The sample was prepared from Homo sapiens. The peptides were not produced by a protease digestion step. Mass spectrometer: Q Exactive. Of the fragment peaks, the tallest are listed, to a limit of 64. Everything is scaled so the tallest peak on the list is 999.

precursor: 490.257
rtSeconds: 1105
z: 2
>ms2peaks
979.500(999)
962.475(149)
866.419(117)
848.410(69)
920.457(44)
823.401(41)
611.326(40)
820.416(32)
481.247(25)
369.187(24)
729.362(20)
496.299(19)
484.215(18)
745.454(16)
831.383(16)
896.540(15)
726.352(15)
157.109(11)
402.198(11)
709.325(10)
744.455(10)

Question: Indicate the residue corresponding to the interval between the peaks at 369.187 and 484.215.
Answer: With a residue mass of 115.027, aspartate (D) matches the gap of 115.028.

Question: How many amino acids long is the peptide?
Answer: 8 residues long.

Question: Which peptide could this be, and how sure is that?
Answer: RPDDRAHL
Estimated confidence: 0.99

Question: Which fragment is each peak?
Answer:
369.19 → b3+
481.25 → prec-H2O++
484.22 → b4+
496.30 → y4+
611.33 → y5+
709.33 → y6-NH3+
726.35 → y6+
820.42 → a7+
823.40 → y7+
831.38 → b7-NH3+
848.41 → b7+
979.50 → prec+

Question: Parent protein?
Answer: BTB/POZ domain-containing adapter for CUL3-mediated RhoA degradation protein 3 (KCTD10, Q9H3F6), residues 304 to 311.

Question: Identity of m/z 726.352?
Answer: What appears at m/z 726.352 is y6+, namely the last 6 residues (DDRAHL), charge 1+.